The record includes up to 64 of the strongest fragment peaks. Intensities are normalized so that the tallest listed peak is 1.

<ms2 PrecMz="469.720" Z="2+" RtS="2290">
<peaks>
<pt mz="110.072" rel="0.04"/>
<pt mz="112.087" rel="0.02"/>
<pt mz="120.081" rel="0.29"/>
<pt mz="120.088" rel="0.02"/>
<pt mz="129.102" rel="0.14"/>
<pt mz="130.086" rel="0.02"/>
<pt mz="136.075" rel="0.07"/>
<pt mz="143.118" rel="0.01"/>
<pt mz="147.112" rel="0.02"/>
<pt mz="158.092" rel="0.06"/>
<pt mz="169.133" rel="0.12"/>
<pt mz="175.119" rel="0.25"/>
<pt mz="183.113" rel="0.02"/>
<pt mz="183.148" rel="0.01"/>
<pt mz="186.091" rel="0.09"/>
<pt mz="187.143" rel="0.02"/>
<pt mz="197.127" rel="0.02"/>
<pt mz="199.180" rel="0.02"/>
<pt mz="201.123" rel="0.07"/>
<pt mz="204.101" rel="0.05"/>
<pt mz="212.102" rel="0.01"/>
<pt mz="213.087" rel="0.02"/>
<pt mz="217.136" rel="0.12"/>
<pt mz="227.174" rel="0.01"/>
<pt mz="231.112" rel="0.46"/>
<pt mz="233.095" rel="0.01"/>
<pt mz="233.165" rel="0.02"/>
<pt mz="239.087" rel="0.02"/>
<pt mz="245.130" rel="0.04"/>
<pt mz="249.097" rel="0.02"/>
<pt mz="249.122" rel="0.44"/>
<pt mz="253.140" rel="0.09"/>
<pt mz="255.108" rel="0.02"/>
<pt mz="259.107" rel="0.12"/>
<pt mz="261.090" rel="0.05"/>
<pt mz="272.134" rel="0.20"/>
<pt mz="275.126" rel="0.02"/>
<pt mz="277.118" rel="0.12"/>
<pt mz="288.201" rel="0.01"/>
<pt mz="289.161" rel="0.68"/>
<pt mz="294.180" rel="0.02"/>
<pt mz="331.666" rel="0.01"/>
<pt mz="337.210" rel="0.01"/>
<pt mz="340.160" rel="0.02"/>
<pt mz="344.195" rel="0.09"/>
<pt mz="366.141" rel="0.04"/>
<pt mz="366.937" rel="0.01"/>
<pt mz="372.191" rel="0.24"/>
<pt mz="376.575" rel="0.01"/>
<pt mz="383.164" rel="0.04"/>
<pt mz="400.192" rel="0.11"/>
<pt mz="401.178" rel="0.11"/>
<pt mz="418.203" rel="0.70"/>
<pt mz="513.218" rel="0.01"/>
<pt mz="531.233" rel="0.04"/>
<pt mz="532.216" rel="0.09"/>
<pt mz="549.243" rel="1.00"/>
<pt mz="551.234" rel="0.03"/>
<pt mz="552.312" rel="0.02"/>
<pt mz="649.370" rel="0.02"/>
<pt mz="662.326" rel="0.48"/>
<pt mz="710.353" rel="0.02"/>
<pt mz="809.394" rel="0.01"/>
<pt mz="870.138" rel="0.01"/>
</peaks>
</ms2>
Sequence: EFLMENR
Estimated confidence: 99%
Modified residues: none; Molecular formula: C40H63N11O13S; Monoisotopic mass: 937.4328 Da; Intensity explained: 75%; Organism: Homo sapiens; Order not shown by the fragments: none
Matched peaks: 112.087 -> imm. R-NH3 | 120.081 -> imm. F | 158.092 -> y1-NH3 | 175.119 -> y1 | 217.136 -> int. LM-CO | 233.095 -> int. ME-CO | 245.130 -> int. LM | 249.122 -> a2 | 259.107 -> b2-H2O | 261.090 -> int. ME | 272.134 -> y2-NH3 | 275.126 -> y4^2+ | 277.118 -> b2 | 289.161 -> y2 | 331.666 -> y5^2+ | 372.191 -> b3-H2O | 400.192 -> y3-H2O | 401.178 -> y3-NH3 | 418.203 -> y3 | 531.233 -> y4-H2O | 532.216 -> y4-NH3 | 549.243 -> y4 | 662.326 -> y5 | 809.394 -> y6

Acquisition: The sample is from Homo sapiens. Cleaved with trypsin. The peptide ions were fragmented by HCD.